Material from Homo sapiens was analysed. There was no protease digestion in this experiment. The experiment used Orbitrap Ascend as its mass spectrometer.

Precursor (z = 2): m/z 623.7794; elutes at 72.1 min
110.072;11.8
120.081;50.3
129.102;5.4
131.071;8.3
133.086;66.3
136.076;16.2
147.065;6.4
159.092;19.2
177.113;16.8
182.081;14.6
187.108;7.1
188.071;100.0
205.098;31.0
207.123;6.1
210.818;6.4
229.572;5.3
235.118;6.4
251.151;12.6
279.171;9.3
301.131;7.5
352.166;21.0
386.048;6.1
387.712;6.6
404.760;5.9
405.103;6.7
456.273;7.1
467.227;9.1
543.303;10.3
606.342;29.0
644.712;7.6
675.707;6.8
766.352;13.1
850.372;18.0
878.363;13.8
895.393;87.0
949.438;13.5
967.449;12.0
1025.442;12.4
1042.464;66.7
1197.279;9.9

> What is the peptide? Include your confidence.
LHSEQGNEFW
Certainty: firm, 99%

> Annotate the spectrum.
y1 +W 205.098, y2 +F 352.166, b2 +LH 251.151, b4 +SE 467.227, b7 +QGN 766.352, b8 +E 895.393, b9 +F 1042.464, b8-NH3 878.363, b9-NH3 1025.442, H immonium 110.072, F immonium 120.081, W immonium 159.092

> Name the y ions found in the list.
y1 and y2.